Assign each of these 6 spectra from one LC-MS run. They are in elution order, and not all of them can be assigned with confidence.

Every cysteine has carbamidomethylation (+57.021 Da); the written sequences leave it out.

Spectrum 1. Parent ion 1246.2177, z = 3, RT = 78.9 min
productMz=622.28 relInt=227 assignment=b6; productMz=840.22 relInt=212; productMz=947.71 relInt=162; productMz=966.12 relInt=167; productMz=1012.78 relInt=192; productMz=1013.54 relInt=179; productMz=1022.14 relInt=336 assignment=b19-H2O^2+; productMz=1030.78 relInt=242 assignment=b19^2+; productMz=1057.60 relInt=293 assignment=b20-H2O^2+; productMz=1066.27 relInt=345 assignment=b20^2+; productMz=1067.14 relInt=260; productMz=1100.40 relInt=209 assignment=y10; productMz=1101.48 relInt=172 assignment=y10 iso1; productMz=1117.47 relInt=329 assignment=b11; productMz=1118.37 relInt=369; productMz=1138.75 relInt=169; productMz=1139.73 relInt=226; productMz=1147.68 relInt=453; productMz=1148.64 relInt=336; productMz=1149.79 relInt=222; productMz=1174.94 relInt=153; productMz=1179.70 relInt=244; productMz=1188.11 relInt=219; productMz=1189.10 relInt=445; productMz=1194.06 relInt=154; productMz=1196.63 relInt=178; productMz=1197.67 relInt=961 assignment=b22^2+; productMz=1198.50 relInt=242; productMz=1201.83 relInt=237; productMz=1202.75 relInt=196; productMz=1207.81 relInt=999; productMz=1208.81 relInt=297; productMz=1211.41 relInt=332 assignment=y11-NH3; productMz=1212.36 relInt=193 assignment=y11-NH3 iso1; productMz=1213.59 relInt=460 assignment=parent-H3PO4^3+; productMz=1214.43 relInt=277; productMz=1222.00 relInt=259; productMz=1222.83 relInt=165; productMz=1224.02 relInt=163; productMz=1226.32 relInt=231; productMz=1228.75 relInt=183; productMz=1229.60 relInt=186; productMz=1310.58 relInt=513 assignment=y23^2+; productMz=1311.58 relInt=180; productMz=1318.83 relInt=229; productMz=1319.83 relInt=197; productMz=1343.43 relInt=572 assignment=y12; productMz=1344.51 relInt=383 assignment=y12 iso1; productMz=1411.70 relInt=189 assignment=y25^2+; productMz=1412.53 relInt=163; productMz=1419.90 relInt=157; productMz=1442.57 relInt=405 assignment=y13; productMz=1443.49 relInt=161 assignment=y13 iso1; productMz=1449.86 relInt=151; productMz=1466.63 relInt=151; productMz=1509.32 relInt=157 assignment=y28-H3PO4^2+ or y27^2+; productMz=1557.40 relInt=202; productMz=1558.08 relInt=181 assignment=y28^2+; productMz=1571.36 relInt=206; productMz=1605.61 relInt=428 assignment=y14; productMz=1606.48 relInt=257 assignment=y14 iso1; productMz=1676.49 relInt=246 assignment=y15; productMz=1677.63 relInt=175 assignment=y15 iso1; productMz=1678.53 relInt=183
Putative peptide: AQGDHLPPVSDPFDNNN[Deamidated]QIAYVDQSDSVDS[Phospho]SPVK
Confidence in the match: 0.20
Other contenders: AQGDHLPPVSDPFDNN[Deamidated]NQIAYVDQSDSVDS[Phospho]SPVK [0.20]; AQGDHLPPVSDPFDN[Deamidated]NNQIAYVDQSDSVDS[Phospho]SPVK [0.20]; AQGDHLPPVSDPFDNNNQIAYVDQSDSVDSS[Phospho]PVK selected as M+1 [0.15]
Measured neutral mass: 3735.631 Da

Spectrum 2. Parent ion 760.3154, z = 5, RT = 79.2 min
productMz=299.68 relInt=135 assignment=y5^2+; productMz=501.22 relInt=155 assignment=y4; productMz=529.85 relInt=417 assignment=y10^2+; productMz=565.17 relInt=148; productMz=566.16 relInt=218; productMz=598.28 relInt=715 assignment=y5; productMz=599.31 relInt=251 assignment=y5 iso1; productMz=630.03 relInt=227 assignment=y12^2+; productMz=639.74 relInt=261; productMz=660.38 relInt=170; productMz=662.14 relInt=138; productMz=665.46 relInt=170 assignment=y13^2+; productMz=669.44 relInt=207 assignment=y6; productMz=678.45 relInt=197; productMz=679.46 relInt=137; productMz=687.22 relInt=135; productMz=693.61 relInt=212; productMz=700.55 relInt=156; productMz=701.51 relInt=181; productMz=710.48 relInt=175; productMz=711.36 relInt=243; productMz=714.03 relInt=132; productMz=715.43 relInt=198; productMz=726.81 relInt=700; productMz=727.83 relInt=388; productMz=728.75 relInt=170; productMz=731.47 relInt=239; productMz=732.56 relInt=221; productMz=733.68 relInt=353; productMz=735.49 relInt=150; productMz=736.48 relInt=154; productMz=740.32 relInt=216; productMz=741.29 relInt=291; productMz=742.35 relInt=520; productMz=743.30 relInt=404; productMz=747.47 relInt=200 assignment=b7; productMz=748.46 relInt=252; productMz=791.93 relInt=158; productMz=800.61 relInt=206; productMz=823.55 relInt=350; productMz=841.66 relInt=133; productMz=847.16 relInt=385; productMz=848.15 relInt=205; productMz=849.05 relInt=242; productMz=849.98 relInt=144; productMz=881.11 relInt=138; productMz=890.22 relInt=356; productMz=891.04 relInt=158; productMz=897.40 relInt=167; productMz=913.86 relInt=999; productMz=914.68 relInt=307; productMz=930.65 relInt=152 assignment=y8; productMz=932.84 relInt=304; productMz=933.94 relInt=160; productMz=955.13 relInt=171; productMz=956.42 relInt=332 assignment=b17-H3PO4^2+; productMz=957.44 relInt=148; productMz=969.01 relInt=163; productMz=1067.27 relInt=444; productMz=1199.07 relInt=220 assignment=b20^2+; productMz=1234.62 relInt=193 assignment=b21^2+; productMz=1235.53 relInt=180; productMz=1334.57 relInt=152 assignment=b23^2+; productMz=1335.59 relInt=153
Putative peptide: GVNFAEEPMRS[Phospho]DS[Phospho]ENGEEEEAAEAGAFNAPVINR selected as M+1
Confidence in the match: 0.80
Other contenders: GVNFAEEPMRS[Phospho]DS[Phospho]EN[Deamidated]GEEEEAAEAGAFNAPVINR [0.05]
Deamidation and a 13C precursor both add about 1 Da.
From protein: cAMP-dependent protein kinase type II-beta regulatory subunit (Prkar2b, P31324); Measured neutral mass: 3796.541 Da (M+1 peak)

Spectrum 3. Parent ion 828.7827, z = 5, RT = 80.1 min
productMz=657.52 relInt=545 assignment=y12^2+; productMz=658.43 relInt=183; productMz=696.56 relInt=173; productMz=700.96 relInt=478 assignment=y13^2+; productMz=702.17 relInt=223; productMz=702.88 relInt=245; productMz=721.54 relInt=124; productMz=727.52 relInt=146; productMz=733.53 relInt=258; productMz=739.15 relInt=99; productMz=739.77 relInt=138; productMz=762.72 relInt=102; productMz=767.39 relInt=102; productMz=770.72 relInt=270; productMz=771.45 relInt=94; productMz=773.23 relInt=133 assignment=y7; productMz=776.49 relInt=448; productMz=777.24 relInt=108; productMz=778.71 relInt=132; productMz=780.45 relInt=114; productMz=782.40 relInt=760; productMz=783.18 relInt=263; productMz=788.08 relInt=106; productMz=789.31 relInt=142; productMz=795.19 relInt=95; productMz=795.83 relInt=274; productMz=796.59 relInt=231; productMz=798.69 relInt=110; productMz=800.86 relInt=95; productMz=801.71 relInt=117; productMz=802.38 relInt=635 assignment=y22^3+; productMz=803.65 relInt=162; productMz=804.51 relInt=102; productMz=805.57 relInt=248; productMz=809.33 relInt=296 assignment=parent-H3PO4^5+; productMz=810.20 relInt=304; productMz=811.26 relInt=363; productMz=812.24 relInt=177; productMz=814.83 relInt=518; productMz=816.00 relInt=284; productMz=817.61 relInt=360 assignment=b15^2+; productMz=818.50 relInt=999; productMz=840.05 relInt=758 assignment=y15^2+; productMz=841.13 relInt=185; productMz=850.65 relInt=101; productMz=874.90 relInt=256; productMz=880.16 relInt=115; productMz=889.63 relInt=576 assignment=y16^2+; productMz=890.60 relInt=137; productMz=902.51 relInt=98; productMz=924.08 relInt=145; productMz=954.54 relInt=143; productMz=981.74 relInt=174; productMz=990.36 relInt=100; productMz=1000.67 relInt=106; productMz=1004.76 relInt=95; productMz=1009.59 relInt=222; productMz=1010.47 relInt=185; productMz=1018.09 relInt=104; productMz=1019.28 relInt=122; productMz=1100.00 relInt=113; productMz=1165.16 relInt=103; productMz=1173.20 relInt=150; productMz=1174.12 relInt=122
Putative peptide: QS[Phospho]PDHPTLGASVLHITENGPTEVDYSPSDIQDSSLSHK selected as M+1
Confidence in the match: 0.45
Other contenders: QSPDHPTLGAS[Phospho]VLHITENGPTEVDYSPSDIQDSSLSHK selected as M+1 [0.15]; QSPDHPTLGAS[Phospho]VLHITEN[Deamidated]GPTEVDYSPSDIQDSSLSHK [0.10]; QSPDHPTLGASVLHIT[Phospho]ENGPTEVDYSPSDIQDSSLSHK selected as M+1 [0.10]
Measured neutral mass: 4138.877 Da (M+1 peak)

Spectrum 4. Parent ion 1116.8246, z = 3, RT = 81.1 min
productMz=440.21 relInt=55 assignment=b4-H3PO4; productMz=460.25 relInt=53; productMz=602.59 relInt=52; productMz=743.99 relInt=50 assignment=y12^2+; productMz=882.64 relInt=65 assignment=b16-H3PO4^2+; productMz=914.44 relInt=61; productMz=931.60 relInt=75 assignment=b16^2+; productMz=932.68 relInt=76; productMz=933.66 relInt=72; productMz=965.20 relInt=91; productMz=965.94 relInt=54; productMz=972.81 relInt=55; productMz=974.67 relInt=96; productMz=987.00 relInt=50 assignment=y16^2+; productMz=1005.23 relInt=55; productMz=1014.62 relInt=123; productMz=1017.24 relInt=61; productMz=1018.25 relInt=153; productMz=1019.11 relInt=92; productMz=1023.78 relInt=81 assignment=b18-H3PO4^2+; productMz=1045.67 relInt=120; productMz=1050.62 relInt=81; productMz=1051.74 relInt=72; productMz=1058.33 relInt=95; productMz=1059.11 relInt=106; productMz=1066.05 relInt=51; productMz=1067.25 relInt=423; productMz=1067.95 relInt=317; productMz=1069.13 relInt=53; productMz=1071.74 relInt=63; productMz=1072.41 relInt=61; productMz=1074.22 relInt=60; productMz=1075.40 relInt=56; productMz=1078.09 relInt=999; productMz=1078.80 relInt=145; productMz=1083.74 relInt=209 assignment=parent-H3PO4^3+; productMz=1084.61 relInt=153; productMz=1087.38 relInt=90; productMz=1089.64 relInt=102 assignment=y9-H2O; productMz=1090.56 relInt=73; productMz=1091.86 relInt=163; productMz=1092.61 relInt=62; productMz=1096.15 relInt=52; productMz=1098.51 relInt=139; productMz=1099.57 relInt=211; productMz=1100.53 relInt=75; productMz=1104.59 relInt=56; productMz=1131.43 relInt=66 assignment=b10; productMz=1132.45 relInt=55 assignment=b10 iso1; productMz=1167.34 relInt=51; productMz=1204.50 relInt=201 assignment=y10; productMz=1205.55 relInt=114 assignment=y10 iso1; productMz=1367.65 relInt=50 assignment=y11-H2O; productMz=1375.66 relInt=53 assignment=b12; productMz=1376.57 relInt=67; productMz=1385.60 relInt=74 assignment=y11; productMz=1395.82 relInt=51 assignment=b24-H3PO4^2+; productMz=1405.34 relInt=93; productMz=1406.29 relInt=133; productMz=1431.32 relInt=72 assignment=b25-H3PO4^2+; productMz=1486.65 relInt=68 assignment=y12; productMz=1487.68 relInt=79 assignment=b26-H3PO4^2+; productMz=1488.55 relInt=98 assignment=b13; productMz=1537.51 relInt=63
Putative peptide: KLES[Phospho]PPPSTNPFLEDETT[Phospho]PEM[Oxidation]EELALEK selected as M+1
Confidence in the match: 0.75
Other contenders: KLESPPPS[Phospho]TNPFLEDETT[Phospho]PEM[Oxidation]EELALEK selected as M+1 [0.05]; KLES[Phospho]PPPSTNPFLEDET[Phospho]TPEM[Oxidation]EELALEK selected as M+1 [0.05]
Positional isomers that this scan does not fully resolve.
From protein: Vacuolar protein sorting-associated protein 53 homolog (Vps53, Q8CCB4); Measured neutral mass: 3347.452 Da (M+1 peak)

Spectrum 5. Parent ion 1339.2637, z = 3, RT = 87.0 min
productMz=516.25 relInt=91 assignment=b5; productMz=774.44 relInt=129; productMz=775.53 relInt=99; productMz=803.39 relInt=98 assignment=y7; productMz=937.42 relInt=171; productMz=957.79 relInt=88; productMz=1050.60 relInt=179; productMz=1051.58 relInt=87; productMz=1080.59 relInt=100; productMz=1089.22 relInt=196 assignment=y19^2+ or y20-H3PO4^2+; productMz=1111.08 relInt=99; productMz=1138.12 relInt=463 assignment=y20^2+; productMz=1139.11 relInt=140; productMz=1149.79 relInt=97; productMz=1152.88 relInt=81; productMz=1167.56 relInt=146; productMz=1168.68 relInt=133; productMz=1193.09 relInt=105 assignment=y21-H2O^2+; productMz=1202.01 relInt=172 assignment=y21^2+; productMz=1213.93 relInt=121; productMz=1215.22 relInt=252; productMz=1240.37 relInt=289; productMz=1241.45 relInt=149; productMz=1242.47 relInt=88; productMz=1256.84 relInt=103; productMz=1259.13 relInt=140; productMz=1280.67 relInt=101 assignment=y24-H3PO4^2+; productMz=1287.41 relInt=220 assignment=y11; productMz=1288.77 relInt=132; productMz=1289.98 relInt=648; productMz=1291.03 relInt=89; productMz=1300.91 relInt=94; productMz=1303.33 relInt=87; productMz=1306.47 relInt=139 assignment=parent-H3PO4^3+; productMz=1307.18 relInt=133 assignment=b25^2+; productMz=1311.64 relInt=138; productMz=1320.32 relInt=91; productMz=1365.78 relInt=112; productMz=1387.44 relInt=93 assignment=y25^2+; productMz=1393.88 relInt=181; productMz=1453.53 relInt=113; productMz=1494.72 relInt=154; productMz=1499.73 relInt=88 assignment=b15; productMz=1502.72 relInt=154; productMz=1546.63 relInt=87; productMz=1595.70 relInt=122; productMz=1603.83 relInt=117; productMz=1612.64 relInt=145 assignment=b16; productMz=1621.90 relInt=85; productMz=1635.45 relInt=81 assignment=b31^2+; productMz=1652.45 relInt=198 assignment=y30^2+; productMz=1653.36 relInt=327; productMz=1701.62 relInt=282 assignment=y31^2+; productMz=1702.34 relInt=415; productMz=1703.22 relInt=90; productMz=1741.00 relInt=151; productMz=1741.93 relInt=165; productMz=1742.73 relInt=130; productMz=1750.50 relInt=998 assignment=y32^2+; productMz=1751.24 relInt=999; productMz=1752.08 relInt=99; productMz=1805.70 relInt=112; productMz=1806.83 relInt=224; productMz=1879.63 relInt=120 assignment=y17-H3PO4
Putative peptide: DSALEPVNGEVMDAALKPSLTTEDEDSTS[Phospho]EGLEEDLK selected as M+1
Confidence in the match: 0.40
Other contenders: DSALEPVNGEVMDAALKPSLTTEDEDS[Phospho]TSEGLEEDLK selected as M+1 [0.30]; DSALEPVNGEVMDAALKPSLTTEDEDST[Phospho]SEGLEEDLK selected as M+1 [0.20]
Positional isomers that this scan does not fully resolve.
From protein: Soluble lamin-associated protein of 75 kDa (Fam169a, Q5XG69); Measured neutral mass: 4014.769 Da (M+1 peak)

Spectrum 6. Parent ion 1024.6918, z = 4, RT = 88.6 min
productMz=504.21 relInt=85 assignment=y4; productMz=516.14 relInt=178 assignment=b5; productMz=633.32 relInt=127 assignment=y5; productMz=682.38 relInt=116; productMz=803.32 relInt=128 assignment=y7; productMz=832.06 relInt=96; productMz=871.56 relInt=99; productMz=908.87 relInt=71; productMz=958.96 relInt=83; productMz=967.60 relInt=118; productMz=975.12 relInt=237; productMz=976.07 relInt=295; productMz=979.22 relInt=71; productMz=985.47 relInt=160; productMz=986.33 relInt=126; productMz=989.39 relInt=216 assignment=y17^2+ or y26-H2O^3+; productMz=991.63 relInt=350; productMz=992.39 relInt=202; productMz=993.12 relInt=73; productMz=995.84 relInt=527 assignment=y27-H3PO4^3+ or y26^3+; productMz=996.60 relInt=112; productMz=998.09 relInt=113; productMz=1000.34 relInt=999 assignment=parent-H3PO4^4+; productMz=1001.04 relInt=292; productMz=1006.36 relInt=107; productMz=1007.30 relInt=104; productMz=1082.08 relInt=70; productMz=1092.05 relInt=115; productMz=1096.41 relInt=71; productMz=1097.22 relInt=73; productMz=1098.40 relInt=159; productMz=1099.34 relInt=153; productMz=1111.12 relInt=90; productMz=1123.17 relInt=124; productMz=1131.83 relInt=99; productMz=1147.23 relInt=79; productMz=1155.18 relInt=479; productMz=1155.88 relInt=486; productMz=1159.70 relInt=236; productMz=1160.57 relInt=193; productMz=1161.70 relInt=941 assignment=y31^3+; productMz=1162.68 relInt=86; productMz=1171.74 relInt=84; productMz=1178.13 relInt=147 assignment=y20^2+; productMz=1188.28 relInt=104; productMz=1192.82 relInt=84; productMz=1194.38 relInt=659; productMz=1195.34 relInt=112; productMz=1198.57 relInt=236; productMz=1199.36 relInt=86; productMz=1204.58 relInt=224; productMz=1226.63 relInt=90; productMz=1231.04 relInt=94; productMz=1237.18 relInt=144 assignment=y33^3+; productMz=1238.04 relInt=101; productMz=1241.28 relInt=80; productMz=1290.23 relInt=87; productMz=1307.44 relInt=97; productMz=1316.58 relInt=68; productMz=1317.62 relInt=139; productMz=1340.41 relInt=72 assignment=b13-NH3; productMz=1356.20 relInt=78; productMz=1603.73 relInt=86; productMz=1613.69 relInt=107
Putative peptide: DSALEPVNGEVMDAALKPS[Phospho]LTTEDEDSTS[Phospho]EGLEEDLK selected as M+1
Confidence in the match: 0.25
Other contenders: DSALEPVN[Deamidated]GEVMDAALKPSLTTEDEDS[Phospho]TS[Phospho]EGLEEDLK [0.15]; DS[Phospho]ALEPVNGEVMDAALKPSLTTEDEDSTS[Phospho]EGLEEDLK selected as M+1 [0.10]; DSALEPVNGEVMDAALKPS[Phospho]LTTEDEDS[Phospho]TSEGLEEDLK selected as M+1 [0.05]
Measured neutral mass: 4094.738 Da (M+1 peak)

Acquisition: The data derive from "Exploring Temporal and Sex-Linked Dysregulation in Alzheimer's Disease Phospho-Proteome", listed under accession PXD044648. Source species: Mus musculus. The peptides come from proteins digested with trypsin. Spectra from LTQ Orbitrap Elite, fragmentation method CID. Low-resolution MS/MS; allow 0.5 m/z on fragment masses.